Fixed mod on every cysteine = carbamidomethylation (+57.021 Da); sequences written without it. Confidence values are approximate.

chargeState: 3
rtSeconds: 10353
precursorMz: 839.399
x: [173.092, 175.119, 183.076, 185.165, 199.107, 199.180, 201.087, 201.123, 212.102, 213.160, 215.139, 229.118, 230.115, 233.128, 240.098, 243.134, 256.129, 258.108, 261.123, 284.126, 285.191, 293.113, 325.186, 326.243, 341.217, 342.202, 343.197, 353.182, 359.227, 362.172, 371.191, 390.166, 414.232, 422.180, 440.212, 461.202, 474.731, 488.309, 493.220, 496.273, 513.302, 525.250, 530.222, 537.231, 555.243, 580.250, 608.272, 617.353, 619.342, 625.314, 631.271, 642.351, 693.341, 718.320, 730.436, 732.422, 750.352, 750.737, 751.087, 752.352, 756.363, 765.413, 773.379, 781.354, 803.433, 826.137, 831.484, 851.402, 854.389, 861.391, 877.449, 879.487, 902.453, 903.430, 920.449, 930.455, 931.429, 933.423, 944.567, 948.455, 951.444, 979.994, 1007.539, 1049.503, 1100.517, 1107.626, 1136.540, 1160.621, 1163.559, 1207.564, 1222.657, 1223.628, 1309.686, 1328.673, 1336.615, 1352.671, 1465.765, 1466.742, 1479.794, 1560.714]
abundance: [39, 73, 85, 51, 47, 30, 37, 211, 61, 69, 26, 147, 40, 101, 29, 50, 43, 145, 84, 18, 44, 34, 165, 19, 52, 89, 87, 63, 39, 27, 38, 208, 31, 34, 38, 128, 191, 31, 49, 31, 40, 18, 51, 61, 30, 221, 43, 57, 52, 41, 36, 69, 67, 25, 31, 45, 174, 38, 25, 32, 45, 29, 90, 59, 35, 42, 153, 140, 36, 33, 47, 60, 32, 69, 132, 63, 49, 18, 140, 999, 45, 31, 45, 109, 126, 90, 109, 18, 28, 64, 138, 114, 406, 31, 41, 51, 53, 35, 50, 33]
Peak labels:
948.46  y9
580.25  y5
390.17  internal PYE
474.73  y9++
750.35  y7
851.40  y8
920.45  b7
461.20  internal PYEA
1049.50  y10
1136.54  y11
773.38  b6
175.12  y1
642.35  b5
903.43  b7-NH3
693.34  y6
1207.56  y12
930.46  y9-H2O
537.23  internal FPYE
493.22  y4
931.43  y9-NH3
756.36  b6-NH3
256.13  internal PTG
1336.62  y13
625.31  b5-NH3
513.30  b4
422.18  y3
902.45  b7-H2O
496.27  b4-NH3
525.25  y10++
First choice: (carb)-DILKEMFPYEASTPTGISASCR
Confidence in the match: 85%
Other contenders: DILK(carb)EMFPYEASTPTGISASCR (prob. 10%)
The site of the modification is ambiguous.
Modifications: carbamylation on the N-terminus | Molecular formula: C108H170N28O37S2 | Monoisotopic mass: 2515.1723 Da | Cleavages seen: 16 of 21 | Measured neutral mass: 2515.175 Da

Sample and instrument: The sample analysed here came from Homo sapiens. Proteins were proteolysed with trypsin. The data were collected using HCD fragmentation.